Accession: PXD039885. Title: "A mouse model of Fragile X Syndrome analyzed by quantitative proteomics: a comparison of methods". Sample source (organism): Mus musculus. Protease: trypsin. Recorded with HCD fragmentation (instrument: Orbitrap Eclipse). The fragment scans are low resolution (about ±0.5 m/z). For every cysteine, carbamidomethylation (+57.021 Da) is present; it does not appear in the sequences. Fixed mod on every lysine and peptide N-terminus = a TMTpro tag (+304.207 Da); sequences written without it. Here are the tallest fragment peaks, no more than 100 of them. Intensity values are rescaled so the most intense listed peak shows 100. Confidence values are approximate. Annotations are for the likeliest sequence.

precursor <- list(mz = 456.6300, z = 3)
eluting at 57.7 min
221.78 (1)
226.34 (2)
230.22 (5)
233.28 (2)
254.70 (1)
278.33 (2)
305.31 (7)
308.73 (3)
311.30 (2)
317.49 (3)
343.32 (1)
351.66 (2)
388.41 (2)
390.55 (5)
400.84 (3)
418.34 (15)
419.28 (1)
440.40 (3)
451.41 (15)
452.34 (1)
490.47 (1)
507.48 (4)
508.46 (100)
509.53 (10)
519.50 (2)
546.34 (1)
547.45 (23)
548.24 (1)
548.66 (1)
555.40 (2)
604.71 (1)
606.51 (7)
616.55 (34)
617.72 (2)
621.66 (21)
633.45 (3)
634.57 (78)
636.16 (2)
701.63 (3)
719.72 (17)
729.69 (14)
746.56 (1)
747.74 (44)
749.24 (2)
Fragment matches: a1 (390.55), b1 (418.34), b1 isotope (419.28), y1 (451.41), y1 isotope (452.34), y2 (508.46), y2 isotope (509.53), a3 (606.51), b3-H2O (616.55), b3-H2O isotope (617.72), y3 (621.66), b3 (634.57), b4-H2O (729.69), b4 (747.74)
Proposed sequence: ITDIIGK
Reliability: low, 50%
Other possibilities: LESLLGK (very low, 10%); LESLIGK (very low, 10%); LESILGK (very low, 10%)